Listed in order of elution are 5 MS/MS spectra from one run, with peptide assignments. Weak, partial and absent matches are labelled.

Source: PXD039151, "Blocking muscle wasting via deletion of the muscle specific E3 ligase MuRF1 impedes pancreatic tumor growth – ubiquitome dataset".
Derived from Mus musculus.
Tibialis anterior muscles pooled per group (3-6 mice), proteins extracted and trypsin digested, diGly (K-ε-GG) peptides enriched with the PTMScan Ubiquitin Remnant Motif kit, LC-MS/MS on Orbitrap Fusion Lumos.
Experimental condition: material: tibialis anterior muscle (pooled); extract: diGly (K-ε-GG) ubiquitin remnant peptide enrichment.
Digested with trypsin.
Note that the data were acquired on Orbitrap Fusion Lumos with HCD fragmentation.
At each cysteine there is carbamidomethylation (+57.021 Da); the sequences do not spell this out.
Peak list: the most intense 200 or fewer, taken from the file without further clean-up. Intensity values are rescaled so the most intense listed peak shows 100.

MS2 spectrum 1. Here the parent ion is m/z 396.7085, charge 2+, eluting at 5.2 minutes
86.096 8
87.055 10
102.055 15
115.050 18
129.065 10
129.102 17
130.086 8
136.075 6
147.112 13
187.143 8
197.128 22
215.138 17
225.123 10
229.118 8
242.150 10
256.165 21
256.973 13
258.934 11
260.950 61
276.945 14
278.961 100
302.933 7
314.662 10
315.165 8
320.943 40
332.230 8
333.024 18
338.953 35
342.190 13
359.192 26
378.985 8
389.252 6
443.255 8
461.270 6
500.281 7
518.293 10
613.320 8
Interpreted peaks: none
Sequences that fit: unidentified

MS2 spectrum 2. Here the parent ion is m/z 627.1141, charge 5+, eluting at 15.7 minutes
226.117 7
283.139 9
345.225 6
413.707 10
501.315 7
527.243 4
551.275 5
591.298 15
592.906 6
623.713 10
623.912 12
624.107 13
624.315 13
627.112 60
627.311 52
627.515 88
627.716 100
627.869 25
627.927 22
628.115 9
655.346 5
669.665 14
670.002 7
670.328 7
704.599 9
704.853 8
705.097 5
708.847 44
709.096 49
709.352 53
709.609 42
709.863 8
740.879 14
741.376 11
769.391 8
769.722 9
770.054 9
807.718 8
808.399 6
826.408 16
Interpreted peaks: none
Sequences that fit: not identified

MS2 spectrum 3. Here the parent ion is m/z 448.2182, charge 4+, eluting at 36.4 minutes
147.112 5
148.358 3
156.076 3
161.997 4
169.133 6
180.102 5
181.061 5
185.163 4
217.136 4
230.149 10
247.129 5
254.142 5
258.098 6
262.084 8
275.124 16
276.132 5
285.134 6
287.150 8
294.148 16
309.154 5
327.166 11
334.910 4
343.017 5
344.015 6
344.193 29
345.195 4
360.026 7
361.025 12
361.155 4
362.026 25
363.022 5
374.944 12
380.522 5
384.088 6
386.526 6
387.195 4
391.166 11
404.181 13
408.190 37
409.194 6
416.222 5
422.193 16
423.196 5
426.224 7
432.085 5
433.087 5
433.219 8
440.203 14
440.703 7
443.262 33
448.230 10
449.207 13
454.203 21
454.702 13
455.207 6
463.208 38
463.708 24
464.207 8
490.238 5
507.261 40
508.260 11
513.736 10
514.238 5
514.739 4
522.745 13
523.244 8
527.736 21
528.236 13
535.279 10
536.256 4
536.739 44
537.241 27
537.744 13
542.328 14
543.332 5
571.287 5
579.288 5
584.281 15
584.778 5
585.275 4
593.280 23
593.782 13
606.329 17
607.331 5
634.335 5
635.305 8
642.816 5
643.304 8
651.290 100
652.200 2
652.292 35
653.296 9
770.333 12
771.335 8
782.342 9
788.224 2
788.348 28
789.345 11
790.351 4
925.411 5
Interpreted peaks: none
Sequences that fit: unidentified

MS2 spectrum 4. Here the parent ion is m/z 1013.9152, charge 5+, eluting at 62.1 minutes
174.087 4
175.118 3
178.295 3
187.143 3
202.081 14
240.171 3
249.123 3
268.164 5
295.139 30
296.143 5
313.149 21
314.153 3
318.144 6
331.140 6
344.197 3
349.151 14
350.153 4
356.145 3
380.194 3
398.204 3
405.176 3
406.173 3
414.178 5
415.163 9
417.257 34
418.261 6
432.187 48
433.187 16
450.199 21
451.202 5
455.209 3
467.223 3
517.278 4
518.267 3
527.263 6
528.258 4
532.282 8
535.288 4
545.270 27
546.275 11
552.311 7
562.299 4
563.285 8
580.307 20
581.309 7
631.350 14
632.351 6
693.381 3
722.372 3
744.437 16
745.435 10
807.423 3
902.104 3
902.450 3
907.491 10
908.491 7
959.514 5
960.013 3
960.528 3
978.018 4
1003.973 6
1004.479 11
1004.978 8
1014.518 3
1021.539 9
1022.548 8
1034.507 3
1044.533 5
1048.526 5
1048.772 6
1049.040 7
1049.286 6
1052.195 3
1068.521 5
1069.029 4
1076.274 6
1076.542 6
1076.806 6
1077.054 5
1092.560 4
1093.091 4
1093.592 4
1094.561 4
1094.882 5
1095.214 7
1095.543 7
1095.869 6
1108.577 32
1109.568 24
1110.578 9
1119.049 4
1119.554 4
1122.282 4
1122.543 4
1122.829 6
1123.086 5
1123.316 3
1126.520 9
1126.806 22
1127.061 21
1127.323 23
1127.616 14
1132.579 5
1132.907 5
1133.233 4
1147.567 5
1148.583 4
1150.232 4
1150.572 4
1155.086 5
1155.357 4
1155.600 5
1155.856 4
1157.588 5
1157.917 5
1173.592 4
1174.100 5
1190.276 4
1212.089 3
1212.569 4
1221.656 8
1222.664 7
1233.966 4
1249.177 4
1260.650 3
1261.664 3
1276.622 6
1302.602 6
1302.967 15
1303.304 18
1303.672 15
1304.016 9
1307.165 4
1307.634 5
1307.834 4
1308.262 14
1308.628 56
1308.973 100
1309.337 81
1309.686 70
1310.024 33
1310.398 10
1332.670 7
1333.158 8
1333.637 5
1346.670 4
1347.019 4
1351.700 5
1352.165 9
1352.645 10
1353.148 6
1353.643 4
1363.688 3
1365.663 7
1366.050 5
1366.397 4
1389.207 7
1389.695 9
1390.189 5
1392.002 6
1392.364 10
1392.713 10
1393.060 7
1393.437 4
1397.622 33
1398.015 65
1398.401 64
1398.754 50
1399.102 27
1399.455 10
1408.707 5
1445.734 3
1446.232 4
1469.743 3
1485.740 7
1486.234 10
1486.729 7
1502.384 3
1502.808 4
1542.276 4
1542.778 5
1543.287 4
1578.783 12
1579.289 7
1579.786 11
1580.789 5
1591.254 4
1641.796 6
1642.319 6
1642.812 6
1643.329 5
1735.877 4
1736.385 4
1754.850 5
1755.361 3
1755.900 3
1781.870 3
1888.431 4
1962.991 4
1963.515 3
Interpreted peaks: none
Sequences that fit: no confident match

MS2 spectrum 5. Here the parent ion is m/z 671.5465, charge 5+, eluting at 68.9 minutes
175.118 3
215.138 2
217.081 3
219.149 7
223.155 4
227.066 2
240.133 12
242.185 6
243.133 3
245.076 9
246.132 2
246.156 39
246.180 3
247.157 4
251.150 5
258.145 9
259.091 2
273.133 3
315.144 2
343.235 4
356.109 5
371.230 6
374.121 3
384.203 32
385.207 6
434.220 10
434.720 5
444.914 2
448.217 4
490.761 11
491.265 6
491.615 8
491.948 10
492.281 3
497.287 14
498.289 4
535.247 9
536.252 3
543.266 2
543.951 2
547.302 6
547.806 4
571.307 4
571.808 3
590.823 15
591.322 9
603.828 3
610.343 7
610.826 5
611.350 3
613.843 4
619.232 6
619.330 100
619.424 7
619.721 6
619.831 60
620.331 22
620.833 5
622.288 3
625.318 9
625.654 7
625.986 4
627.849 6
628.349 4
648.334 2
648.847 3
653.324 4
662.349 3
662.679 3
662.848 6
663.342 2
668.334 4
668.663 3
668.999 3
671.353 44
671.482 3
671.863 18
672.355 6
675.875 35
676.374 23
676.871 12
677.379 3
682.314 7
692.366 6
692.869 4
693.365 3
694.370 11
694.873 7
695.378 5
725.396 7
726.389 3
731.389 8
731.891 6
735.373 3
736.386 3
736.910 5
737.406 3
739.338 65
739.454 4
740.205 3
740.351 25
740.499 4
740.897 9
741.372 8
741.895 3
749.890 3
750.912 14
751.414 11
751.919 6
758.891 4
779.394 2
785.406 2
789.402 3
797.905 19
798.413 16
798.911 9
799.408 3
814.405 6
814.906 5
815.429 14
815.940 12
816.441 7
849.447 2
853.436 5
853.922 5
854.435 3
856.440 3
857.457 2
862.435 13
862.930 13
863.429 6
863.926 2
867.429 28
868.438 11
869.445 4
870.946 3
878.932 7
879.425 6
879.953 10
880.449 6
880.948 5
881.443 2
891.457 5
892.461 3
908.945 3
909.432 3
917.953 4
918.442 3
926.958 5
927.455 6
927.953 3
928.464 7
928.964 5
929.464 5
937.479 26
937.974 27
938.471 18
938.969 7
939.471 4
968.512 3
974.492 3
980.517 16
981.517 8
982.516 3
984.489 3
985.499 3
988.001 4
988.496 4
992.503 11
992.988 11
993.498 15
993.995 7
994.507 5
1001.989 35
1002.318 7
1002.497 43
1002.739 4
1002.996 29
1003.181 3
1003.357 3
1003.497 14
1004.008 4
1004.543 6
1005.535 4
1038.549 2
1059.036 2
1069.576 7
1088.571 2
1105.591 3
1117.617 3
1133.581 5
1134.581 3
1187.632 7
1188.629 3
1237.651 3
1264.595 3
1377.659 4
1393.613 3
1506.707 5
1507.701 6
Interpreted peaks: none
Sequences that fit: unidentified
Some peaks fit a peptide that may have been co-isolated: VFHILDKDKSGFIEEDELGSILKGFSSDAR [z=5] - 175.12 = y1; 246.16 = y2; 384.20 = b3; 448.22 = y4; 497.29 = b4; 535.25 = y5; 682.31 = y6; 725.40 = b6; 739.34 = y7; 867.43 = y8; 980.52 = y9; 1237.65 = y12